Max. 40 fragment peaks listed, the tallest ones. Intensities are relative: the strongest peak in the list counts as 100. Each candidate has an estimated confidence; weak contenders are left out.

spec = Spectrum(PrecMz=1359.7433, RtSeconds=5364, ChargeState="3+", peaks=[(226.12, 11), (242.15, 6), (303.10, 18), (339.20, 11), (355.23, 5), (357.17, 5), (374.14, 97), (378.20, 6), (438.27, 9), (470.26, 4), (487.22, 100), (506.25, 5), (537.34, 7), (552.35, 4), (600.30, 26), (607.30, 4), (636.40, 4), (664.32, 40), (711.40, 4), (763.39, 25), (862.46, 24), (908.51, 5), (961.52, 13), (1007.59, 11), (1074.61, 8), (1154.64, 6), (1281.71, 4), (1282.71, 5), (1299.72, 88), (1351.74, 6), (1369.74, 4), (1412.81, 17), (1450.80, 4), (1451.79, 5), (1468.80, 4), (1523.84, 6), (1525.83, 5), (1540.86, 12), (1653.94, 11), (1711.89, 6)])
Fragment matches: y4 at 378.20 | y5 +Q at 506.25 | y6 +T at 607.30 | y7 +G at 664.32 | y8 +V at 763.39 | y9 +V at 862.46 | y10 +V at 961.52 | y11 +I at 1074.61 | y13 +PQ at 1299.72 | y14 +L at 1412.81 | y15 +Q at 1540.86 | y16 +I at 1653.94 | b2 +[Acetyl]-ME at 303.10 | b3 +A at 374.14 | b4 +L at 487.22 | b5 +I at 600.30 | y13-H2O at 1281.71 | y15-NH3 at 1523.84 | int PQ at 226.12 | int LQ at 242.15 | int QLP at 339.20 | int IIQ at 355.23 | int LQD at 357.17 | int PQIV at 438.27 | int DIIQ at 470.26 | int PQIVV at 537.34 | int PVINK at 552.35 | int PQIVVV at 636.40 | y13-H2O isotope at 1282.71
Sequences that fit: {"[Acetyl]-MEALIPVINKLQDVFNTVGADIIQLPQIVVVGTQSSGK": "90%"}
Modified residues: acetylation on the N-terminus; Calculated mass: 4076.2232 Da; Intensity explained: 90%; Protein: Dynamin-1-like protein (DNM1L, O00429); Organism: Homo sapiens

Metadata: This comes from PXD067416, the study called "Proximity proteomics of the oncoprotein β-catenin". Sample: Homo sapiens. Conditions of this sample: strain: HEK293T; material: cells, streptavidin pull-down of biotinylated proteins; treatment: biotin; dose: 500 µM biotin; time: 3 h biotin labelling; medium: DMEM with 10% fetal bovine serum. Enzymatic digestion was performed using trypsin. Acquisition: HCD on LTQ Orbitrap Velos.